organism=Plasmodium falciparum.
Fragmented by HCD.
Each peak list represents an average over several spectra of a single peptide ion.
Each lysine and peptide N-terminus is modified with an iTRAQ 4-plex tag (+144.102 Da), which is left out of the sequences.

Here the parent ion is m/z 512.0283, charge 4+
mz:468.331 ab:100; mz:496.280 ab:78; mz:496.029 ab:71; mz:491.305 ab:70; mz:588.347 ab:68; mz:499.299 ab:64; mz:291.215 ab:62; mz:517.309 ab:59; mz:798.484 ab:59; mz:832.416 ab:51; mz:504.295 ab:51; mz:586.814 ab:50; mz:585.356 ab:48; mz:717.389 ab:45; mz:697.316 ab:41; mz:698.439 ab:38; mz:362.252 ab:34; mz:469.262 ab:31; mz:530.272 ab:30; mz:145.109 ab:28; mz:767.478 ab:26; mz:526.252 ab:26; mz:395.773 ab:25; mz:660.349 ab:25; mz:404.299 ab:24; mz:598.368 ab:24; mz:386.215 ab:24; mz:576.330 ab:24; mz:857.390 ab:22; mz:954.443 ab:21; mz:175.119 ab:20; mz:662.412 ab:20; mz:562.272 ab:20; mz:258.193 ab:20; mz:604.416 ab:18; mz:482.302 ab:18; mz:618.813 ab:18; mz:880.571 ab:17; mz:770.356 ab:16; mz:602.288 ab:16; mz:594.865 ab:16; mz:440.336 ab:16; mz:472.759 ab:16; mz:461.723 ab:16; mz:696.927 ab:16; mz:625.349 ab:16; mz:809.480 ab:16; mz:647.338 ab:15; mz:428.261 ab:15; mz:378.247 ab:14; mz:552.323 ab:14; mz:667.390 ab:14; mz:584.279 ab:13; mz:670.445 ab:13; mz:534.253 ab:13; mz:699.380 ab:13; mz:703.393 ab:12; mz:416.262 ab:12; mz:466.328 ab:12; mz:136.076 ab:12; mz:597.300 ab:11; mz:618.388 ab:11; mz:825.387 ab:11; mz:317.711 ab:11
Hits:
1) RITFFIDRPDM[Oxidation]MAK 0.45
2) RITFFIDRPDMM[Oxidation]AK 0.40
The peaks do not settle the modification site.
Protein: Aminopeptidase N (M1AAP, O96935); Protein positions: 325-338; Species: Plasmodium falciparum
Marked peaks (first sequence): [(291.215, "y1 +K"), (362.252, "y2 +A"), (562.272, "y8++"), (618.813, "y9++ +I"), (662.412, "b4"), (809.480, "b5 +F"), (703.393, "b10++"), (469.262, "b10+++"), (576.330, "y4-CH4SO"), (530.272, "y8-CH4SO++"), (586.814, "y9-CH4SO++"), (588.347, "b8-H2O++"), (496.029, "precursor-CH4SO++++"), (145.109, "whole tag"), (496.280, "precursor-CH4SO++++ isotope")]